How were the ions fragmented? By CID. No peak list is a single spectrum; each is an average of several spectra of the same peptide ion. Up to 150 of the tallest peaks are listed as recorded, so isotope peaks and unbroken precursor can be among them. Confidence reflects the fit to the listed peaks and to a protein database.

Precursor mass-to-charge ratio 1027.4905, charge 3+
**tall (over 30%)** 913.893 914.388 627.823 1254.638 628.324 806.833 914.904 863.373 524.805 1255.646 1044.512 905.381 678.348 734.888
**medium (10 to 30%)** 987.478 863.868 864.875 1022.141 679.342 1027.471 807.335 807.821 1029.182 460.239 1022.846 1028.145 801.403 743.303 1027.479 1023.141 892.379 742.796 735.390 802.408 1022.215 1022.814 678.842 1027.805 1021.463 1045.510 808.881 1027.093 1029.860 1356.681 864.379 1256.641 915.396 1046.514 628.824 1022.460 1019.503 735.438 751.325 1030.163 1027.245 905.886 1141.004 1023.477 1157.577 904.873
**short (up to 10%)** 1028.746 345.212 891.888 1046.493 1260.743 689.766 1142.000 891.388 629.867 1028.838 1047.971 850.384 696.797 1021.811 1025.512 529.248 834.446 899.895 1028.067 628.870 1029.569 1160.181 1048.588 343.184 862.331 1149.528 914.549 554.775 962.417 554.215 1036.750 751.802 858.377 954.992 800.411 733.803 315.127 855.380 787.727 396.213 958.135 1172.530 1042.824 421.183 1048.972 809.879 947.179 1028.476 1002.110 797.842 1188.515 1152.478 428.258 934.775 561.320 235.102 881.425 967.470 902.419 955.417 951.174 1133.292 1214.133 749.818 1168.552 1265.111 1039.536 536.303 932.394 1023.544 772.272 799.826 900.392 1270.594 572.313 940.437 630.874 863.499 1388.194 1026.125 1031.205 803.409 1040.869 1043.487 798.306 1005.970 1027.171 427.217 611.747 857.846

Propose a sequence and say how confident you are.
DFGAYMSHELFDAQLTPLGWNQVDGLR
Assignment confidence: 99%

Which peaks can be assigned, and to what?
| m/z | ion |
|---|---|
| 345.212 | y3 |
| 460.239 | y4 |
| 801.403 | y7 |
| 987.478 | y8 |
| 1044.512 | y9 |
| 1157.577 | y10 |
| 1254.638 | y11 |
| 627.823 | y11^2 |
| 678.348 | y12^2 |
| 734.888 | y13^2 |
| 834.446 | y15^2 |
| 554.215 | b5 |
| 772.272 | b7 |
| 742.796 | b13^2 |
| 806.833 | b14^2 |
| 863.373 | b15^2 |
| 913.893 | b16^2 |
| 962.417 | b17^2 |
| 733.803 | b13-H2O^2 |
| 797.842 | b14-H2O^2 |
| 798.306 | b14-NH3^2 |
| 904.873 | b16-H2O^2 |
| 905.381 | b16-NH3^2 |
| 1188.515 | b21-H2O^2 |
| 235.102 | a2 |
| 1021.463 | precursor-H2O^3 |
| 1021.811 | precursor-NH3^3 |
| 1027.471 | precursor^3 |
| 315.127 | internal-DAQ |
| 628.324 | y11^2 M+1 |
| 628.824 | y11^2 M+2 |
| 678.842 | y12^2 M+1 |
| 735.390 | y13^2 M+1 |
| 743.303 | b13^2 M+1 |
| 802.408 | y7 M+1 |
| 803.409 | y7 M+2 |
| 807.335 | b14^2 M+1 |
| 863.868 | b15^2 M+1 |
| 864.379 | b15^2 M+2 |
| 905.886 | b16-NH3^2 M+1 |
| 914.388 | b16^2 M+1 |
| 914.904 | b16^2 M+2 |
| 915.396 | b16^2 M+3 |
| 1022.141 | precursor-NH3^3 M+1 |
| 1022.460 | precursor-NH3^3 M+2 |
| 1027.805 | precursor^3 M+1 |
| 1028.145 | precursor^3 M+2 |
| 1028.476 | precursor^3 M+3 |
| 1045.510 | y9 M+1 |
| 1046.514 | y9 M+2 |
| 1255.646 | y11 M+1 |
| 1256.641 | y11 M+2 |

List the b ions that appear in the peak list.
b5, b7, b13, b14, b15, b16 and b17.

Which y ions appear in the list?
y3, y4, y7, y8, y9, y10, y11, y12, y13 and y15.